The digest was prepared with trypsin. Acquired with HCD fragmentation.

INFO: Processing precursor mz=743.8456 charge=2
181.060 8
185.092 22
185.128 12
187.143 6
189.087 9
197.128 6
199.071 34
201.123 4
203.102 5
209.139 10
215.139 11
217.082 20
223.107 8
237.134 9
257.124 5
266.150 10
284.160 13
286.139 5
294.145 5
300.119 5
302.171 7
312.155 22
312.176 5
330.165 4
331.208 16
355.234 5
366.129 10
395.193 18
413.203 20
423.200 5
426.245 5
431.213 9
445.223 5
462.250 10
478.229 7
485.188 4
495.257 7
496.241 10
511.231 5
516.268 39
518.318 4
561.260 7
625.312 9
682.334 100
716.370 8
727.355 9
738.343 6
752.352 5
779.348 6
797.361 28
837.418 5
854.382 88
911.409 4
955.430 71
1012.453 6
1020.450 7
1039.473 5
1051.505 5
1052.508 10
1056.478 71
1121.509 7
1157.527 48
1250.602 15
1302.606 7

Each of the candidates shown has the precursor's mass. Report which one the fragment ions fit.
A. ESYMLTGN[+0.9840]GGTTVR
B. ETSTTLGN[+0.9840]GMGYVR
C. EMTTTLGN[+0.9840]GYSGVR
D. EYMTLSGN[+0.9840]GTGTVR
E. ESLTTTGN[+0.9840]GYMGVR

Option E: ESLTTTGN[+0.9840]GYMGVR. For the b and y ions, the match counts are 1 for A, 4 for B, 1 for C, 0 for D and 12 for E.

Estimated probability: 99%
Labelled peaks: {"TT-H2O internal": 185.092, "LT-CO internal": 187.143, "a2": 189.087, "LT-H2O internal": 197.128, "b2-H2O": 199.071, "SL internal": 201.123, "TT internal": 203.102, "LT internal": 215.139, "b2": 217.082, "a3": 302.171, "b3-H2O": 312.155, "b3": 330.165, "y3": 331.208, "b4-H2O": 413.203, "b4": 431.213, "y4-NH3": 445.223, "y4": 462.250, "y5": 625.312, "y6": 682.334, "y7": 797.361, "y8": 854.382, "y9": 955.430, "y10": 1056.478, "y11": 1157.527}